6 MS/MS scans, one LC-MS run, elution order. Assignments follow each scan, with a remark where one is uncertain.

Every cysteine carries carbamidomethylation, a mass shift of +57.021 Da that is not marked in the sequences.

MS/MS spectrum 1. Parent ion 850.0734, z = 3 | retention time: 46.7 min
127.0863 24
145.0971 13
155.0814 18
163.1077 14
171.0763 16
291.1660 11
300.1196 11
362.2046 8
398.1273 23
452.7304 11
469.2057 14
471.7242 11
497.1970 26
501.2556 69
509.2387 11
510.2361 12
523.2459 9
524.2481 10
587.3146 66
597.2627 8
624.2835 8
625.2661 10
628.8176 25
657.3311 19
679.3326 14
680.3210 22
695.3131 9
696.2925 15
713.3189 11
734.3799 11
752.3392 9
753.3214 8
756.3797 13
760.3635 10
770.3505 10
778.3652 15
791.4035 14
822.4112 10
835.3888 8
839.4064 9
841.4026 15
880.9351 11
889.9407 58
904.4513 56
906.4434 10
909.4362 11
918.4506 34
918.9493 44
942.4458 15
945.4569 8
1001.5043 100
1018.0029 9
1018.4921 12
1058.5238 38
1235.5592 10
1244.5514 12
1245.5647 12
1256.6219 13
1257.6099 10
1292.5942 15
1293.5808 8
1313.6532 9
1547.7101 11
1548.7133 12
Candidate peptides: unidentified

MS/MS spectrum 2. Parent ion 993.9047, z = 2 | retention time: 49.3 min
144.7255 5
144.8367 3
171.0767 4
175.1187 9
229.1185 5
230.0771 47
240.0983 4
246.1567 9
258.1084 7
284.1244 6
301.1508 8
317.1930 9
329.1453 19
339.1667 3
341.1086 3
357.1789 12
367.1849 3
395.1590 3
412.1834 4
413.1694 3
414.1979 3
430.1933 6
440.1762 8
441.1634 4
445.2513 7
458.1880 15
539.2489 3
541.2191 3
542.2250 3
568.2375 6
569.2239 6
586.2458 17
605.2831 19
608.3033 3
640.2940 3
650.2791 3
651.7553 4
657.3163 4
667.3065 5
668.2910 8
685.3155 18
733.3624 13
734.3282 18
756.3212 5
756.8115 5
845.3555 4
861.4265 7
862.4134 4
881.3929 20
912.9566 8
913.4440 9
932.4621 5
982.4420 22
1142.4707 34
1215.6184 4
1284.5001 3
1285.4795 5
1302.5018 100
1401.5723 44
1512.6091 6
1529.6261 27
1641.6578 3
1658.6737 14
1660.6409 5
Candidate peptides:
  NN[+0.9840]VEQVCCTFECQAAR, uncertain
  N[+0.9840]NVEQVCCTFECQAAR, uncertain
The doubt is over which residue is modified.
Protein: Collagen alpha-1(VI) chain (Col6a1, D3ZUL3)
Fragment annotation, assuming the first:
144.7255 5 unknown
144.8367 3 unknown
171.0767 4 unknown
175.1187 9 y1
229.1185 5 VE internal
230.0771 47 b2
240.0983 4 EQ-H2O internal
246.1567 9 y2
258.1084 7 EQ internal
284.1244 6 unknown
301.1508 8 a3
317.1930 9 y3
329.1453 19 b3
339.1667 3 VEQ-H2O internal
341.1086 3 unknown
357.1789 12 VEQ internal
367.1849 3 unknown
395.1590 3 unknown
412.1834 4 unknown
413.1694 3 unknown
414.1979 3 unknown
430.1933 6 a4
440.1762 8 b4-H2O
441.1634 4 b4-NH3
445.2513 7 y4
458.1880 15 b4
539.2489 3 unknown
541.2191 3 unknown
542.2250 3 unknown
568.2375 6 b5-H2O
569.2239 6 b5-NH3
586.2458 17 b5
605.2831 19 y5
608.3033 3 unknown
640.2940 3 unknown
650.2791 3 unknown
651.7553 4 y10^2
657.3163 4 a6
667.3065 5 b6-H2O
668.2910 8 b6-NH3
685.3155 18 b6
733.3624 13 unknown
734.3282 18 y6
756.3212 5 unknown
756.8115 5 y12-NH3^2
845.3555 4 unknown
861.4265 7 unknown
862.4134 4 unknown
881.3929 20 y7
912.9566 8 unknown
913.4440 9 unknown
932.4621 5 unknown
982.4420 22 y8
1142.4707 34 y9
1215.6184 4 unknown
1284.5001 3 y10-H2O
1285.4795 5 y10-NH3
1302.5018 100 y10
1401.5723 44 y11
1512.6091 6 y12-NH3
1529.6261 27 y12
1641.6578 3 y13-NH3
1658.6737 14 y13
1660.6409 5 unknown

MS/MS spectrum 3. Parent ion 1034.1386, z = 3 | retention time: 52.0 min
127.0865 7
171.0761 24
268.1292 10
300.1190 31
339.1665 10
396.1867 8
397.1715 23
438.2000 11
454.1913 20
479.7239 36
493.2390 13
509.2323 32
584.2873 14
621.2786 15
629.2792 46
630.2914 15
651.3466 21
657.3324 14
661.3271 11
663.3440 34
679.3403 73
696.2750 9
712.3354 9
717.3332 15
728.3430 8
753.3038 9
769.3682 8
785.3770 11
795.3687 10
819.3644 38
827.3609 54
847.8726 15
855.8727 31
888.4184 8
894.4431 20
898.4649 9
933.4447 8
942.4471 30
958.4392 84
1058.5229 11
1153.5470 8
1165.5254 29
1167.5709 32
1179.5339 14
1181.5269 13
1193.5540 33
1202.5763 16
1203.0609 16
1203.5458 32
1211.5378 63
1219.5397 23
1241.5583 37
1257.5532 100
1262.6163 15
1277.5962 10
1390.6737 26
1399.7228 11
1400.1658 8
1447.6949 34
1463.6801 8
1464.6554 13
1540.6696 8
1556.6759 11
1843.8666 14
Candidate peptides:
  GLP[+15.9949]GPP[+15.9949]GAPGPQGFQGPP[+15.9949]GEP[+15.9949]GEP[+15.9949]GASGP[+15.9949]MGPR, outside chance
  GLP[+15.9949]GP[+15.9949]PGAPGPQGFQGPP[+15.9949]GEP[+15.9949]GEP[+15.9949]GASGPM[+15.9949]GPR, outside chance
The doubt is over which residue is modified.
Fragment annotation, assuming the first:
127.0865 7 unknown
171.0761 24 P[+15.9949]G internal
268.1292 10 P[+15.9949]GP internal
300.1190 31 P[+15.9949]GE internal
339.1665 10 PP[+15.9949]GA internal
396.1867 8 QGPP[+15.9949] internal
397.1715 23 PP[+15.9949]GE internal
438.2000 11 P[+15.9949]GPP[+15.9949]G internal
454.1913 20 unknown
479.7239 36 y10^2
493.2390 13 PP[+15.9949]GAPG internal
509.2323 32 P[+15.9949]GPP[+15.9949]GA internal
584.2873 14 unknown
621.2786 15 unknown
629.2792 46 y13^2
630.2914 15 unknown
651.3466 21 a8
657.3324 14 unknown
661.3271 11 b8-H2O
663.3440 34 unknown
679.3403 73 b8
696.2750 9 unknown
712.3354 9 unknown
717.3332 15 y7
728.3430 8 unknown
753.3038 9 unknown
769.3682 8 unknown
785.3770 11 unknown
795.3687 10 unknown
819.3644 38 unknown
827.3609 54 y17^2
847.8726 15 unknown
855.8727 31 y18^2
888.4184 8 unknown
894.4431 20 unknown
898.4649 9 unknown
933.4447 8 unknown
942.4471 30 unknown
958.4392 84 y10
1058.5229 11 b12
1153.5470 8 unknown
1165.5254 29 unknown
1167.5709 32 unknown
1179.5339 14 unknown
1181.5269 13 unknown
1193.5540 33 unknown
1202.5763 16 unknown
1203.0609 16 unknown
1203.5458 32 unknown
1211.5378 63 y25^2
1219.5397 23 unknown
1241.5583 37 unknown
1257.5532 100 y13
1262.6163 15 b14
1277.5962 10 unknown
1390.6737 26 b15
1399.7228 11 unknown
1400.1658 8 unknown
1447.6949 34 b16
1463.6801 8 unknown
1464.6554 13 unknown
1540.6696 8 unknown
1556.6759 11 y16
1843.8666 14 b20

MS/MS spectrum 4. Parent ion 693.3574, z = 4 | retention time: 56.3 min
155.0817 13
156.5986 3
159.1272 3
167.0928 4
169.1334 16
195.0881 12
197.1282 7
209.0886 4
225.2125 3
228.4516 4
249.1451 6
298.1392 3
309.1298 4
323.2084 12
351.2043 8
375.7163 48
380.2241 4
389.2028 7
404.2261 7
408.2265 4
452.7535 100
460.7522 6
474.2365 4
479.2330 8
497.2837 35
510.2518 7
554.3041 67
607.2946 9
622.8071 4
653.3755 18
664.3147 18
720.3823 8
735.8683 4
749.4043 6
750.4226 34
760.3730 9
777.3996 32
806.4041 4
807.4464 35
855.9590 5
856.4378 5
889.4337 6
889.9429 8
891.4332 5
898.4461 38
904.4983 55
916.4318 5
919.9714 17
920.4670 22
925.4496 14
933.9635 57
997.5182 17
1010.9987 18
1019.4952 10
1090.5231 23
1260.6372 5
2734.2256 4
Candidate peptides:
  GHNGLQGLP[+15.9949]GLAGLHGDQGAPGPVGPAGPR, uncertain
Fragment annotation:
155.0817 13 PG internal
156.5986 3 unknown
159.1272 3 unknown
167.0928 4 a2
169.1334 16 PV-CO internal
195.0881 12 b2
197.1282 7 PV internal
209.0886 4 unknown
225.2125 3 unknown
228.4516 4 unknown
249.1451 6 y5^2
298.1392 3 unknown
309.1298 4 b3
323.2084 12 unknown
351.2043 8 PGPV internal
375.7163 48 y8^2
380.2241 4 unknown
389.2028 7 b8^2
404.2261 7 y9^2
408.2265 4 PGPVG internal
452.7535 100 y10^2
460.7522 6 unknown
474.2365 4 b10^2
479.2330 8 b5
497.2837 35 y5
510.2518 7 unknown
554.3041 67 y6
607.2946 9 b6
622.8071 4 unknown
653.3755 18 y7
664.3147 18 b7
720.3823 8 unknown
735.8683 4 unknown
749.4043 6 a8
750.4226 34 y8
760.3730 9 b8-NH3
777.3996 32 b8
806.4041 4 unknown
807.4464 35 y9
855.9590 5 unknown
856.4378 5 unknown
889.4337 6 b19-H2O^2
889.9429 8 b19-H2O^2 iso1
891.4332 5 unknown
898.4461 38 b19^2
904.4983 55 y10
916.4318 5 unknown
919.9714 17 unknown
920.4670 22 unknown
925.4496 14 b20-NH3^2
933.9635 57 b20^2
997.5182 17 y22^2
1010.9987 18 b22^2
1019.4952 10 unknown
1090.5231 23 unknown
1260.6372 5 unknown
2734.2256 4 unknown

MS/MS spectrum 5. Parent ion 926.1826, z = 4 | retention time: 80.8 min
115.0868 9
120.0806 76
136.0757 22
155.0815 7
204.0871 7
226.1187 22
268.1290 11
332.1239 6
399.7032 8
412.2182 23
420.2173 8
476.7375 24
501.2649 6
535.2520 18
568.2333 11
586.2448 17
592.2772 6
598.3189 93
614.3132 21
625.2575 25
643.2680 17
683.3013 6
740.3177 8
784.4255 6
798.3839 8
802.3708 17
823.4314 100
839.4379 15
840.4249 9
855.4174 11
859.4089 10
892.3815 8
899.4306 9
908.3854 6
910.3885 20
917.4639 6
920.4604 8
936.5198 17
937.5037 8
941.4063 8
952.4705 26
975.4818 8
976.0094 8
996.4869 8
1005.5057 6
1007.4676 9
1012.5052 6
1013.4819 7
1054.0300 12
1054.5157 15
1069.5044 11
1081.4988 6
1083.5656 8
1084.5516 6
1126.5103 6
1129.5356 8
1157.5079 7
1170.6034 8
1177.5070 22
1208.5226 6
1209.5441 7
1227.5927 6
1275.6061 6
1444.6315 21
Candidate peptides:
  TGDSGPAGPP[+15.9949]GPP[+15.9949]GPP[+15.9949]GP[+15.9949]PGPPSGGYDFSFLPQPPQEK, outside chance
  TGDSGPAGPP[+15.9949]GP[+15.9949]PGPP[+15.9949]GPP[+15.9949]GPPSGGYDFSFLPQPPQEK, outside chance
The doubt is over which residue is modified.
Fragment annotation, assuming the first:
115.0868 9 unknown
120.0806 76 imm. F
136.0757 22 imm. Y
155.0815 7 GP internal
204.0871 7 unknown
226.1187 22 PQ internal
268.1290 11 GPP[+15.9949] internal
332.1239 6 unknown
399.7032 8 unknown
412.2182 23 y7^2
420.2173 8 unknown
476.7375 24 unknown
501.2649 6 y4
535.2520 18 PP[+15.9949]GPP[+15.9949]G internal
568.2333 11 b7-H2O
586.2448 17 b7
592.2772 6 unknown
598.3189 93 y5
614.3132 21 unknown
625.2575 25 b8-H2O
643.2680 17 b8
683.3013 6 unknown
740.3177 8 b9
784.4255 6 unknown
798.3839 8 y13^2
802.3708 17 unknown
823.4314 100 y7
839.4379 15 unknown
840.4249 9 unknown
855.4174 11 y15^2
859.4089 10 unknown
892.3815 8 b11-H2O
899.4306 9 unknown
908.3854 6 unknown
910.3885 20 b11
917.4639 6 unknown
920.4604 8 unknown
936.5198 17 y8
937.5037 8 unknown
941.4063 8 unknown
952.4705 26 unknown
975.4818 8 unknown
976.0094 8 unknown
996.4869 8 unknown
1005.5057 6 unknown
1007.4676 9 unknown
1012.5052 6 unknown
1013.4819 7 unknown
1054.0300 12 unknown
1054.5157 15 unknown
1069.5044 11 unknown
1081.4988 6 unknown
1083.5656 8 y9
1084.5516 6 unknown
1126.5103 6 unknown
1129.5356 8 y21^2
1157.5079 7 unknown
1170.6034 8 y10
1177.5070 22 b14
1208.5226 6 unknown
1209.5441 7 unknown
1227.5927 6 unknown
1275.6061 6 unknown
1444.6315 21 b17

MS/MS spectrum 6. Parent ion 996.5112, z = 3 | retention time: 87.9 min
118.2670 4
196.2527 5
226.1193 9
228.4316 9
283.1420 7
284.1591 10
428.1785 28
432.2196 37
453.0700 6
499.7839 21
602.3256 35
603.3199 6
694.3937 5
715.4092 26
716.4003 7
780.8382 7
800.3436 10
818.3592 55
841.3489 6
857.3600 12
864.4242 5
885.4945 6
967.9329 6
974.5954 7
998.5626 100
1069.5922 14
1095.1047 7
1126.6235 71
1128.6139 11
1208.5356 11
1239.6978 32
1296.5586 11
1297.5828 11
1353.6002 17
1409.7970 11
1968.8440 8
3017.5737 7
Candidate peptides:
  GPSGEP[+15.9949]GTTGPP[+15.9949]GTAGPQGLLGAP[+15.9949]GILGLP[+15.9949]GSR, outside chance
Fragment annotation:
118.2670 4 unknown
196.2527 5 unknown
226.1193 9 PQ internal
228.4316 9 unknown
283.1420 7 GPQ internal
284.1591 10 P[+15.9949]GI internal
428.1785 28 b5
432.2196 37 y4
453.0700 6 unknown
499.7839 21 y10^2
602.3256 35 y6
603.3199 6 unknown
694.3937 5 unknown
715.4092 26 y7
716.4003 7 unknown
780.8382 7 unknown
800.3436 10 b9
818.3592 55 unknown
841.3489 6 unknown
857.3600 12 b10
864.4242 5 unknown
885.4945 6 unknown
967.9329 6 unknown
974.5954 7 unknown
998.5626 100 y10
1069.5922 14 y11
1095.1047 7 unknown
1126.6235 71 y12
1128.6139 11 unknown
1208.5356 11 unknown
1239.6978 32 y13
1296.5586 11 b15
1297.5828 11 unknown
1353.6002 17 b16
1409.7970 11 y15
1968.8440 8 unknown
3017.5737 7 unknown

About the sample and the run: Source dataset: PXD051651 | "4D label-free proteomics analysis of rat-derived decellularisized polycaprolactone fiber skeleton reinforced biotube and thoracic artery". The sample was obtained from Rattus norvegicus. Conditions of this sample: material: decellularized polycaprolactone fiber reinforced biotube. Cleavage enzyme: trypsin. Spectra from Orbitrap Fusion, fragmentation method HCD.